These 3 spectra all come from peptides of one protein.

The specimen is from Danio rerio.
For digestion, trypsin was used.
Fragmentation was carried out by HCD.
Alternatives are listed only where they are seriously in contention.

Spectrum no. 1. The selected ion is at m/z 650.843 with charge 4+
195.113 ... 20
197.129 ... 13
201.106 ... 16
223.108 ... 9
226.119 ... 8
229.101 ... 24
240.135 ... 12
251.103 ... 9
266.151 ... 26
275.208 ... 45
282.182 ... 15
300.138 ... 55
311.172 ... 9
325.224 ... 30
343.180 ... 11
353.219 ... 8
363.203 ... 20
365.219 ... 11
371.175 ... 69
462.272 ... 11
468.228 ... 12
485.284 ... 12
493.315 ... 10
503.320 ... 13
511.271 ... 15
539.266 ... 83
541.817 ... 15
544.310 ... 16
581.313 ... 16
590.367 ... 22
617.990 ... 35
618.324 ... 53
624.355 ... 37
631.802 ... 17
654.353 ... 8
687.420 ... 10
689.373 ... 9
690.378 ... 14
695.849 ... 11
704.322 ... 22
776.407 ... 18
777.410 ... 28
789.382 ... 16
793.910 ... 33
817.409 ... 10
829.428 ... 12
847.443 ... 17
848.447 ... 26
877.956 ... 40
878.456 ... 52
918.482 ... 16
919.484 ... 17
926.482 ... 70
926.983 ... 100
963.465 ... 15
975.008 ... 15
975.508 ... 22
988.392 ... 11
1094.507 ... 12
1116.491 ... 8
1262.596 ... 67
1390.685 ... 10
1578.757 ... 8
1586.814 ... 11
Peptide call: PMAAPALPPPAPVKPAMSEEDLDKK [secure]
Marked peaks: int PP (195.113) | int PV (197.129) | a2 (201.106) | b2 (229.101) | int AAP (240.135) | int PPA (266.151) | y2 (275.208) | int PAL (282.182) | b3 (300.138) | int AAPA (311.172) | int PVK (325.224) | a4 (343.180) | int APAL (353.219) | int PPPA (363.203) | int PAPV (365.219) | b4 (371.175) | int PPAPV (462.272) | b5 (468.228) | int PAPVK (493.315) | y4 (503.320) | a6 (511.271) | b6 (539.266) | int PPAPVK (590.367) | y17³⁺ (617.990) | y17³⁺ iso1 (618.324) | int PVKPAM (624.355) | y11²⁺ (631.802) | y12²⁺ (695.849) | y14²⁺ (793.910) | y15²⁺ (829.428) | y16²⁺ (877.956) | y16²⁺ iso1 (878.456) | b19-H2O²⁺ (918.482) | y17²⁺ (926.482) | y17²⁺ iso1 (926.983) | y8 (963.465) | y18²⁺ (975.008) | y18²⁺ iso1 (975.508) | y9 (1094.507) | y11 (1262.596) | y12 (1390.685) | y14 (1586.814)

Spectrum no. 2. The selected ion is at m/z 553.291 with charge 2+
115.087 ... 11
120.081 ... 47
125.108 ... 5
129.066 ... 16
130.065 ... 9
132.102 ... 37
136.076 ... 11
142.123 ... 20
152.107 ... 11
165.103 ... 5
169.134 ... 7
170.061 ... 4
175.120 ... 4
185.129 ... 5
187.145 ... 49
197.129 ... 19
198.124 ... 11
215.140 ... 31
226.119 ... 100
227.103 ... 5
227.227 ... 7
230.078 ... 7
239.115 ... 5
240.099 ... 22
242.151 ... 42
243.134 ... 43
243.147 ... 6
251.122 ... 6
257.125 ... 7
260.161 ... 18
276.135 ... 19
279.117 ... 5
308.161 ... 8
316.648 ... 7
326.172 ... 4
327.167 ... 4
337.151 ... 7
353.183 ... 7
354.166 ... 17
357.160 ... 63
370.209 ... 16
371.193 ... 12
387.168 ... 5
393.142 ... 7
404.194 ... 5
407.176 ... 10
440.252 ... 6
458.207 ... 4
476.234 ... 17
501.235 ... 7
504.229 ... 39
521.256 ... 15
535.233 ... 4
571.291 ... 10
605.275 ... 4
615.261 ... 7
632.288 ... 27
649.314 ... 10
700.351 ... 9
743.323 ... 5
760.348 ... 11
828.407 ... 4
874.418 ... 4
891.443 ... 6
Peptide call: LTPQMFQQL [secure]
Marked peaks: imm. F (120.081) | y1 (132.102) | a2 (187.145) | b2-H2O (197.129) | b2 (215.140) | y2-H2O (242.151) | y2-NH3 (243.134) | y2 (260.161) | int TPQ (327.167) | int PQM (357.160) | y3-H2O (370.209) | y3-NH3 (371.193) | int FQQ (404.194) | int QMF (407.176) | b4 (440.252) | int TPQM (458.207) | int PQMF (504.229) | int QMFQ (535.233) | b5 (571.291) | int PQMFQ (632.288) | b6-H2O (700.351) | int PQMFQQ (760.348) | b7-H2O (828.407) | y7-NH3 (874.418) | y7 (891.443)

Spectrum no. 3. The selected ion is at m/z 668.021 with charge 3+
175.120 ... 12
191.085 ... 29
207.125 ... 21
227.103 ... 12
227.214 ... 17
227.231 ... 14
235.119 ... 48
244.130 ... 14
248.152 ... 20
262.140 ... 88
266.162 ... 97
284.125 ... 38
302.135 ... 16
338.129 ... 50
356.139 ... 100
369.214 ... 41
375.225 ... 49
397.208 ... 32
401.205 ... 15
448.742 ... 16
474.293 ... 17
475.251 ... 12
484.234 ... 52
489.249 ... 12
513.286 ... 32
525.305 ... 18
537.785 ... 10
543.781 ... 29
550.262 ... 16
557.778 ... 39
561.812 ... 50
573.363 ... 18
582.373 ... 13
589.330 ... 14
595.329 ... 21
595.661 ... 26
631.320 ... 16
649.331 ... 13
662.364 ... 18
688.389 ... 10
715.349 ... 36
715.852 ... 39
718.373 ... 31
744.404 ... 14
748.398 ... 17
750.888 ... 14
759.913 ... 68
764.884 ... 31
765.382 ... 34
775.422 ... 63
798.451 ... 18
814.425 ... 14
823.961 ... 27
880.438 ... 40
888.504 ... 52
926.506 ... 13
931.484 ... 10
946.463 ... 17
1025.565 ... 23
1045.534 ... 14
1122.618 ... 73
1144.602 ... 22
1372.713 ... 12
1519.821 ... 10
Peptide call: SMHKPEGLPHISDVVLDK [secure]
Marked peaks: a2 (191.085) | int PH-CO (207.125) | int PE (227.103) | int PH (235.119) | y2-H2O (244.130) | y2 (262.140) | int HK (266.162) | int PEG (284.125) | int SDV (302.135) | b3-H2O (338.129) | b3 (356.139) | y3 (375.225) | int PEGL (397.208) | int SDVV (401.205) | y4 (474.293) | b4 (484.234) | b9²⁺ (489.249) | y9²⁺ (513.286) | int PHISD (550.262) | b10²⁺ (557.778) | y10²⁺ (561.812) | y5 (573.363) | y16³⁺ (595.329) | y16³⁺ iso1 (595.661) | int PEGLPH (631.320) | int PHISDV (649.331) | y6 (688.389) | b13²⁺ (715.349) | b13²⁺ iso1 (715.852) | y14²⁺ (759.913) | b14²⁺ (764.884) | b14²⁺ iso1 (765.382) | y7 (775.422) | b15²⁺ (814.425) | y15²⁺ (823.961) | b8 (880.438) | y8 (888.504) | y9 (1025.565) | y10 (1122.618)

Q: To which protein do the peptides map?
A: Eukaryotic translation initiation factor 4 gamma 1a isoform X1 (eif4g1a, A0A8M3B020).